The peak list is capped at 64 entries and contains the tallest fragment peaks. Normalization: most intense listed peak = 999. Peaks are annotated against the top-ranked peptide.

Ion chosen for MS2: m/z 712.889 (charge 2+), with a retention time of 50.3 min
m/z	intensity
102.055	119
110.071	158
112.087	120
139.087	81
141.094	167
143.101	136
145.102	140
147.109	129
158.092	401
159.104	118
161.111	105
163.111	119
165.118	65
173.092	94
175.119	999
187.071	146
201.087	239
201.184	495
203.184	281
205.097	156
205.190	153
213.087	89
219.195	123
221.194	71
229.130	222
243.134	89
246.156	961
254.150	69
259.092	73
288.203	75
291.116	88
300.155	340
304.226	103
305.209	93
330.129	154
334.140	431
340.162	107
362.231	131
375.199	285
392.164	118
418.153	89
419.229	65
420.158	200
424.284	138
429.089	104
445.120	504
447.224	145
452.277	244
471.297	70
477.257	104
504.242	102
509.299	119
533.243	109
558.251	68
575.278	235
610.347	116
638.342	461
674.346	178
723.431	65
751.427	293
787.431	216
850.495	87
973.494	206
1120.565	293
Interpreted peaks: 102.055 -> imm(E), 112.087 -> imm(R-NH3), 158.092 -> y1-NH3, 173.092 -> int. AE-CO, 175.119 -> y1, 187.071 -> int. GE, 201.087 -> int. AE, 229.130 -> y2-NH3, 243.134 -> int. EL, 246.156 -> y2, 259.092 -> int. EE, 300.155 -> int. GEL, 305.209 -> cleaved tag, 330.129 -> int. AEE, 375.199 -> y3, 424.284 -> a1, 452.277 -> b1, 504.242 -> y4, 509.299 -> b2, 558.251 -> y5-NH3, 575.278 -> y5, 610.347 -> a3, 638.342 -> b3, 674.346 -> y6, 723.431 -> a4, 751.427 -> b4, 787.431 -> y7, 850.495 -> b5, 973.494 -> y9
Likeliest peptide: (itraq8)-FGELVAEEAR, 99%
Modifications: an iTRAQ 8-plex tag on the N-terminus
Elemental formula: C56[13C]7H101N16[15N]O20
Monoisotopic mass: 1423.7614 Da
Intensity explained: 56%
Backbone bonds with an ion: 9 of 9
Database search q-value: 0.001
Observed mass: 1423.763 Da
Order not shown by the fragments: none

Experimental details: Biological source: Rattus rattus. Sample conditions: material: INS-1E insulinoma cells; strain: INS-1E. Cleavage enzyme: trypsin. Instrument used: LTQ Orbitrap Velos. Fragmentation used: HCD.